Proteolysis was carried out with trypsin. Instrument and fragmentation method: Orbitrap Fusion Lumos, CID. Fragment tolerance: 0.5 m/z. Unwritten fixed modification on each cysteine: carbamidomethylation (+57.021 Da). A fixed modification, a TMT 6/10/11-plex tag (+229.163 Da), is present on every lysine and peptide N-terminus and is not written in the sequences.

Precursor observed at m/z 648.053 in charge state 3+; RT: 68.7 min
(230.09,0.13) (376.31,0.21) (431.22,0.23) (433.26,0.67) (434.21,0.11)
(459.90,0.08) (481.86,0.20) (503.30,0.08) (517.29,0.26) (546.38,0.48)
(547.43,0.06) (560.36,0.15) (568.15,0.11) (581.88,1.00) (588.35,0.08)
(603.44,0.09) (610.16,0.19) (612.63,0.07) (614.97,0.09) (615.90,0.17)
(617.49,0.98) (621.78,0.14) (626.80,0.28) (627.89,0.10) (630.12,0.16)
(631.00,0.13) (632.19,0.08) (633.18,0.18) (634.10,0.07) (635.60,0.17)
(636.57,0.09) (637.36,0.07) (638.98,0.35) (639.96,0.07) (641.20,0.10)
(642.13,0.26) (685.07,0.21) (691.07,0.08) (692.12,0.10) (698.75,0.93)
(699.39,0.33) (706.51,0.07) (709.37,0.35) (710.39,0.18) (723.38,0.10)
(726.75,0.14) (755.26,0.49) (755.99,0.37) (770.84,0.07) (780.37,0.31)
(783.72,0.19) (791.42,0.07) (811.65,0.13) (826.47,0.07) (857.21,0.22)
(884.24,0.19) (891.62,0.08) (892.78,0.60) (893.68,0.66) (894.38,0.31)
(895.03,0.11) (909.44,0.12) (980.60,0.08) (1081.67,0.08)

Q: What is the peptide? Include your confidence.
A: MKE[Methyl]TAEAYLGK (probable)

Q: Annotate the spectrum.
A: y1 (376.31) | y2 (433.26) | y3 (546.38) | y4 (709.37) | y5 (780.37) | y6 (909.44) | y7 (980.60) | y8 (1081.67) | y9^2 (612.63) | y10^2 (791.42) | b3^2 (431.22) | b5^2 (517.29) | b6^2 (581.88) | b7^2 (617.49) | b8^2 (698.75) | b9^2 (755.26) | b4^2 or y7-H2O^2 (481.86) | precursor-H2O^3 (642.13) | y2 13C (434.21) | y3 13C (547.43) | y4 13C (710.39)

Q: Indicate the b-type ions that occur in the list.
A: b3, b5, b6, b7, b8 and b9.

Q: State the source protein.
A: Endoplasmic reticulum chaperone BiP (HSPA5, P11021), residues 153 to 163.

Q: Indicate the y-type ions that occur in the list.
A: y1, y2, y3, y4, y5, y6, y7, y8, y9 and y10.

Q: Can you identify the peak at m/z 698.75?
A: Ion b8^2 is the peak at m/z 698.75: the first 8 residues (MKETAEAY), charge 2+.